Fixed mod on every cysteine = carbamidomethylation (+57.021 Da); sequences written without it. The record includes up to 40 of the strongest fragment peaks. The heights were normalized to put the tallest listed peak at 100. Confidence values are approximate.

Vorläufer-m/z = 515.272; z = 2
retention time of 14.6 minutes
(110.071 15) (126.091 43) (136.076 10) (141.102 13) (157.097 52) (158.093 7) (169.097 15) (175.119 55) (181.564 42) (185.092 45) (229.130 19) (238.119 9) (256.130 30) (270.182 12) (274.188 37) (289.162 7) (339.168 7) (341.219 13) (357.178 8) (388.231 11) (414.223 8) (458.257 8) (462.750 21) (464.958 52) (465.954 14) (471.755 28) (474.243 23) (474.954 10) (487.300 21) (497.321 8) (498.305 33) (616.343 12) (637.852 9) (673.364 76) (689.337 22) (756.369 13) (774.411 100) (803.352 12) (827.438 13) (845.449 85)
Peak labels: y(1) 175.119; y(2) 289.162; y(3) 388.231; y(4) 487.300; y(5) 616.343; y(6) 673.364; y(7) 774.411; y(8) 845.449; y(9)++ 471.755; b(2) 185.092; b(3) 256.130; b(4) 357.178; y(1)-NH3 158.093; y(8)-H2O 827.438; y(8)-H2O++ 414.223; y(9)-H2O++ 462.750; b(3)-H2O 238.119; b(4)-H2O 339.168; a(2) 157.097; int(PA-CO) 141.102; int(PA) 169.097
Candidate: SPATGEVVNR (firm)
Mods: none
Matched intensity: 61%
From protein: Diacylglycerol O-acyltransferase 1 (DGA1, Q08650)
Location: 103-112
Observed mass: 1028.529 Da

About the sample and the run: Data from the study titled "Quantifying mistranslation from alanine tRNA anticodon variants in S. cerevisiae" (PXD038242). The biological material was derived from Saccharomyces cerevisiae. Experimental condition: material: cells; medium: medium lacking leucine and uracil. Digestion of the proteins employed trypsin. Mass spectrometer: Orbitrap Eclipse. Fragmentation method: HCD.